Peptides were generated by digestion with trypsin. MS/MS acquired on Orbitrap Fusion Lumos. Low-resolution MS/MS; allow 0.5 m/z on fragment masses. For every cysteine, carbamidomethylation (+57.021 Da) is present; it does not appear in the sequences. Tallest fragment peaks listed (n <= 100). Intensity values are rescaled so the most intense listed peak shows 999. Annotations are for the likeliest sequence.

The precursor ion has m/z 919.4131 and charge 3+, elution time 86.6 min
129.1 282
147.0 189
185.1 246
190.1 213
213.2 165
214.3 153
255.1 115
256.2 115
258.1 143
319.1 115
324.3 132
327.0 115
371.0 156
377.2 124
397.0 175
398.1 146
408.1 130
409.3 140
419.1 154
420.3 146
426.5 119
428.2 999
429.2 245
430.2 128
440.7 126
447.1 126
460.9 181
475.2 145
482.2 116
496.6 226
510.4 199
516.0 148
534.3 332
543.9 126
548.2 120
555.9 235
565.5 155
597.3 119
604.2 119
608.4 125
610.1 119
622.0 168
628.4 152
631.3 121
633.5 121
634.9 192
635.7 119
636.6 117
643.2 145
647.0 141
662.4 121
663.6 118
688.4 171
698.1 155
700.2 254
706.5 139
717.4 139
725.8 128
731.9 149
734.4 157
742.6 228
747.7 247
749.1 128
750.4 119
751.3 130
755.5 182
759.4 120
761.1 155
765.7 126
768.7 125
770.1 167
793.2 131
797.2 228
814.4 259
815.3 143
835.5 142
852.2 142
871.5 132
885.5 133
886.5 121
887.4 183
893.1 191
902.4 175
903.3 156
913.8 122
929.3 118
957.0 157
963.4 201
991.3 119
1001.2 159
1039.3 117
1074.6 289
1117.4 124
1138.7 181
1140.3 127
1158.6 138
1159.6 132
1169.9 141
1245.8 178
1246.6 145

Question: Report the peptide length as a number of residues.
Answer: Number of residues: 24.

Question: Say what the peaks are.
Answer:
ion	m/z
y1 +K	147.0
y5	534.3
y6 +V	633.5
y9 +SEN	963.4
b7 2+	460.9
b7-H2O	902.4
b11-H3PO4 3+	428.2

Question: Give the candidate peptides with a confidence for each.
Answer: KHS(+79.97)MVEQAFQIGNNESENVNSGEK
Estimated confidence: 0.99